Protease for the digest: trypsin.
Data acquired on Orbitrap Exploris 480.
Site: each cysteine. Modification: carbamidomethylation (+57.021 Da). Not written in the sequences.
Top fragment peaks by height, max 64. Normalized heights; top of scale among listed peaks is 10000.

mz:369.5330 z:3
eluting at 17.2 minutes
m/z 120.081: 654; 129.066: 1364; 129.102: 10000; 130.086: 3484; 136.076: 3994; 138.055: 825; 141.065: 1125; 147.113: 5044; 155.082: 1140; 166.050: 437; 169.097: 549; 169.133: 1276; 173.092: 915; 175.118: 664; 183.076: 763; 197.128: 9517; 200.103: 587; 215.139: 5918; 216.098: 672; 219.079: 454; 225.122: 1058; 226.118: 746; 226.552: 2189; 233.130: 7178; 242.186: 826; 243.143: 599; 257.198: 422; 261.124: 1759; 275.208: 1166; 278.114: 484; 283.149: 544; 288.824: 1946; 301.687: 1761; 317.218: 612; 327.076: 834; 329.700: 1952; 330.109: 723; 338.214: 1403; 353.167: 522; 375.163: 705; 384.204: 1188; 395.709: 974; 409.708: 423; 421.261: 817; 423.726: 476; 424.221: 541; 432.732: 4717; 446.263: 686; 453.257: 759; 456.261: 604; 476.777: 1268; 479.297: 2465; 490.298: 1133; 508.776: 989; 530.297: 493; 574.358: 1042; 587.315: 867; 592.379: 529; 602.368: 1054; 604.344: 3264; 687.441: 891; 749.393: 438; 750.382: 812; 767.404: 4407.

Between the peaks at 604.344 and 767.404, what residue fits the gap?
With a residue mass of 163.063, tyrosine (Y) matches the gap of 163.060.

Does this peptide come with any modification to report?
None.

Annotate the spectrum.
- y1-18, 129.102
- a2, 215.139
- y1, 147.113
- y7^2, 432.732
- y6, 767.404
- immonium Y, 136.076
- y1-17, 130.086
- y5, 604.344
- y7^3, 288.824
- y6^2, 384.204
- y2, 275.208
- y4, 490.298
- b2-18, 225.122
- y5-17, 587.315
- y6-17, 750.382
- y7-17^2, 424.221
- y7-18^2, 423.726
- y6-18, 749.393
- y2-18, 257.198

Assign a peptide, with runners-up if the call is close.
ELPYNTNKK [99%]